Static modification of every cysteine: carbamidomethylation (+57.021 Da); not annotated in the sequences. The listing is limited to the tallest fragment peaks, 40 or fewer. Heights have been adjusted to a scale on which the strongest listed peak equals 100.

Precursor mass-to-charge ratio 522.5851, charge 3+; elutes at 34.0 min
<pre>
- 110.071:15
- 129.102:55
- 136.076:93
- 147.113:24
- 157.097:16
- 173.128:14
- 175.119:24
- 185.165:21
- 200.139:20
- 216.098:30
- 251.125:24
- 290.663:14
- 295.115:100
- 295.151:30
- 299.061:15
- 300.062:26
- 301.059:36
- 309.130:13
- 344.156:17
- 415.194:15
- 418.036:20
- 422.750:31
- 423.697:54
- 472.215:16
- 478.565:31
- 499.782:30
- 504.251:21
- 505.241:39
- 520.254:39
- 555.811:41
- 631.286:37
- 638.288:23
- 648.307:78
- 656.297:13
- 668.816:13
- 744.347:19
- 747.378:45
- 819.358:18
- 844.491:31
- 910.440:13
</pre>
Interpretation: SQQAGPSYVQNCVK
Confidence: high
Other candidates: none found
Mods: only the fixed ones; Matched intensity: 46%; Source protein: E3 ubiquitin-protein ligase Arkadia (RNF111, Q6ZNA4); Position in protein: 97-110; Observed mass: 1564.733 Da; Order taken from the database: S1-Q2, P6-S7, N11-V13
Labelled peaks:
<pre>
- 110.071:15 = ?
- 129.102:55 = y1-18
- 136.076:93 = Y immonium
- 147.113:24 = y1
- 157.097:16 = ?
- 173.128:14 = ?
- 175.119:24 = ?
- 185.165:21 = ?
- 200.139:20 = ?
- 216.098:30 = b2
- 251.125:24 = ?
- 290.663:14 = ?
- 295.115:100 = ?
- 295.151:30 = ?
- 299.061:15 = ?
- 300.062:26 = ?
- 301.059:36 = ?
- 309.130:13 = ?
- 344.156:17 = b3
- 415.194:15 = b4
- 418.036:20 = ?
- 422.750:31 = ?
- 423.697:54 = ?
- 472.215:16 = b5
- 478.565:31 = ?
- 499.782:30 = ?
- 504.251:21 = ?
- 505.241:39 = internal YVQN
- 520.254:39 = y4
- 555.811:41 = ?
- 631.286:37 = y5-17
- 638.288:23 = b7-18
- 648.307:78 = y5
- 656.297:13 = b7
- 668.816:13 = ?
- 744.347:19 = ?
- 747.378:45 = y6
- 819.358:18 = b8
- 844.491:31 = ?
- 910.440:13 = y7
</pre>

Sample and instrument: Organism(s): Homo sapiens. Conditions of this sample: strain: U2OS; extract: His10-SUMO-2 conjugate purification (denaturing). The digestion used trypsin. Ion dissociation was performed by HCD.